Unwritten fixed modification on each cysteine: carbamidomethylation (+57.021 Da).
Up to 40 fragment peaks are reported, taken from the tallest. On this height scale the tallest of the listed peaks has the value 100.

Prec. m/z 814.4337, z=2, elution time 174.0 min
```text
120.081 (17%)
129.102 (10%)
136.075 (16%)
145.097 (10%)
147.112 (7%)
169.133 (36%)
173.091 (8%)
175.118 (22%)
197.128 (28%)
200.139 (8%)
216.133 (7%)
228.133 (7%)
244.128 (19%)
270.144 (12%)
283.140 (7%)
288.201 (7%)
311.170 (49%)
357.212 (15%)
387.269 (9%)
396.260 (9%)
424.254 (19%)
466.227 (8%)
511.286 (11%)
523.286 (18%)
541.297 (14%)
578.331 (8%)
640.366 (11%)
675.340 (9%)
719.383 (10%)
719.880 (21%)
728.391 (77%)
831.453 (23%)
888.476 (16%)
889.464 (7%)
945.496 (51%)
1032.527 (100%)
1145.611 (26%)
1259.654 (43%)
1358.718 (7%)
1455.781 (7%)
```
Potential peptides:
#1 TAPVNLSGGSLEDVIR 0.99
Modified residues: none; Elemental formula: C69H118N20O25; Explained intensity: 79%; Bonds covered: 11 of 15; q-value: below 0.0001; Measured neutral mass: 1626.853 Da; Stretches of unproven order: T1-A2, S10-D13
What each peak is:
y1+ 175.118
y2+ 288.201
y3+ 387.269
y7+ 831.453
y8+ 888.476
y9+ 945.496
y10+ 1032.527
y11+ 1145.611
y12+ 1259.654
y13+ 1358.718
y14+ 1455.781
y14++ 728.391
b2+ 173.091
b3+ 270.144
y14-H2O++ 719.383
y14-NH3++ 719.880
b5-NH3+ 466.227
b6-H2O+ 578.331
a2+ 145.097
int(PV-CO) 169.133
int(PV) 197.128
int(NL-CO) 200.139
int(NL) 228.133
int(PVN) 311.170
int(PVNL) 424.254
int(PVNLS) 511.286

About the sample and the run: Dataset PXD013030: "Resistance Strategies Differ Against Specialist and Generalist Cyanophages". The sample: organism: Synechococcus; treatment: cyanophage infection. Protease: trypsin. The peptide ions were fragmented by HCD; the mass spectrometer was Q Exactive.